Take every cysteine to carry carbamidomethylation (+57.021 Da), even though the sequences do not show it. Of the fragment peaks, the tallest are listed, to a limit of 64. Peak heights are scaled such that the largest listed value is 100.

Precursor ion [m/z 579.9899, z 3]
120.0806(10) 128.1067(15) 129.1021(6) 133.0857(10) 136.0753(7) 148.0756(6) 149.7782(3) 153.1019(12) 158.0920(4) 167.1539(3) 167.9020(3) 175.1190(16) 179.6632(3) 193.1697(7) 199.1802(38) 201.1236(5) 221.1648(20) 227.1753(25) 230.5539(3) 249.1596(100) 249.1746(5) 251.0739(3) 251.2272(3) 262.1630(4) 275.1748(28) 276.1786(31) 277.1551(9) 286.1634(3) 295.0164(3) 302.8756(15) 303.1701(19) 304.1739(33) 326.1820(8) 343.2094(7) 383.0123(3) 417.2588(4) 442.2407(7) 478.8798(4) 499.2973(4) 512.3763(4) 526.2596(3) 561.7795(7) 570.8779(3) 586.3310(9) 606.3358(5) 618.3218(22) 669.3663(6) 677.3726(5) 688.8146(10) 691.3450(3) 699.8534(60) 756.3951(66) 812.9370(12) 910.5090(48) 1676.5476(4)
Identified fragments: 175.1190 [y1], 343.2094 [y3], 499.2973 [y5], 586.3310 [y6], 526.2596 [y10 2+], 561.7795 [y11 2+], 618.3218 [y12 2+], 699.8534 [y13 2+], 756.3951 [y14 2+], 812.9370 [y15 2+], 227.1753 [b2], 158.0920 [y1-NH3], 326.1820 [y3-NH3], 691.3450 [y13-NH3 2+], 199.1802 [a2], 136.0753 [immonium Y]
Suggested sequence: LLIYLASNLESGVPAR with a sodium ion in place of a proton (+21.982 Da); the site is not settled, 0.90
Measured neutral mass: 1736.948 Da

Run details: Sample: Mus musculus. Peptides were produced with trypsin as the protease. MS instrument: Q Exactive | fragmentation: HCD.